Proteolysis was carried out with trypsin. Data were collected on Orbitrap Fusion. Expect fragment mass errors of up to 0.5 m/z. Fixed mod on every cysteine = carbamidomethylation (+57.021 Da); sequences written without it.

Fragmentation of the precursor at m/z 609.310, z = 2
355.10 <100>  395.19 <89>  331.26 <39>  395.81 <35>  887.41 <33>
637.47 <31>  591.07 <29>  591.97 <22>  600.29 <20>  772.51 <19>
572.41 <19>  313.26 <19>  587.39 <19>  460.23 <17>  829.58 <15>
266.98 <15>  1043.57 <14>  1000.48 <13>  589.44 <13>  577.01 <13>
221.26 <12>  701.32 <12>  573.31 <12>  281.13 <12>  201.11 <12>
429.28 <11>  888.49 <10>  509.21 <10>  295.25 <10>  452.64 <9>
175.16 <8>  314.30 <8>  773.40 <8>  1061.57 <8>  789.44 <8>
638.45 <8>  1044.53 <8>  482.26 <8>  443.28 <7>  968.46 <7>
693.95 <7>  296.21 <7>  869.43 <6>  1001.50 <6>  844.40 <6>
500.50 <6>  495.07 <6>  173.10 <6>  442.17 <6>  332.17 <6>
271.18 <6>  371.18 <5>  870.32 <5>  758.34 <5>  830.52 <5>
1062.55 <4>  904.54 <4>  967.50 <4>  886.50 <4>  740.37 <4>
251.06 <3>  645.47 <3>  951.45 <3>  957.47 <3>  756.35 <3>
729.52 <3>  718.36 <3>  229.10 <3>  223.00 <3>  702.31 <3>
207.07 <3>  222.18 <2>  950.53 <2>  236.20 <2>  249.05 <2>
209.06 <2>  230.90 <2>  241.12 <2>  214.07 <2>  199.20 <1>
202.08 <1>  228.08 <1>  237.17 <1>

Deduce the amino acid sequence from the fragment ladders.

The uncharged mass of the precursor at m/z 609.310 (2+) is 1216.605 Da.

y fragments, read from the C-terminus, starting with one water and one proton (19.018):
y1 175.16: +156.14 = R
y2 331.26: +156.10 = R
y3 460.23: +128.97 = E
y4 589.44: +129.21 = E
y5 718.36: +128.92 = E
y6 789.44: +71.08 = A
y7 904.54: +115.10 = D
Gap between the last y ion and the whole peptide (MH+): 313.07 = an unread stretch

With a proton (1.007) as the starting point, the b ladder from the N-terminus reads:
b2 201.11: +200.10 = a gap that may be A + E, or L/I + S, or T + V (this step gives no order)
b4 429.28: +228.17 = a gap that may be D + L/I, or E + V, or M + P, or N + N (this step gives no order)
b 758.34: +329.06 = an unread stretch
b 887.41: +129.07 = E
b 1043.57: +156.16 = R
MH+ less water exceeds the last b ion by 156.03, corresponding to R

Between the cleavages of b 201.11 and y 904.54, by the precursor mass: 112.97 = L/I

Reading, N- to C-terminus: <gap 200.10>LDAEEERR (unresolved stretches are given as masses). L = Leu or Ile.

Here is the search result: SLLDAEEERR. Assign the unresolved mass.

SL weighs 200.116, for the gap of 200.10.
Total: 1216.605 Da calculated, 1216.605 Da from the precursor.

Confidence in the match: confident, 99%
Peak identities: 173.10: a2 | 175.16: y1 | 201.11: b2 | 313.26: y2-H2O | 331.26: y2 | 395.19: y6++ | 429.28: b4 | 443.28: y3-NH3 | 452.64: y7++ | 460.23: y3 | 482.26: b5-H2O | 509.21: y8++ | 589.44: y4 | 600.29: prec-H2O++ | 701.32: y5-NH3 | 702.31: y5-NH3 isotope | 718.36: y5 | 740.37: b7-H2O | 758.34: b7 | 789.44: y6 | 869.43: b8-H2O | 886.50: y7-H2O | 887.41: b8 | 888.49: b8 isotope | 904.54: y7 | 1000.48: y8-NH3 | 1001.50: y8-NH3 isotope | 1043.57: b9 | 1044.53: b9 isotope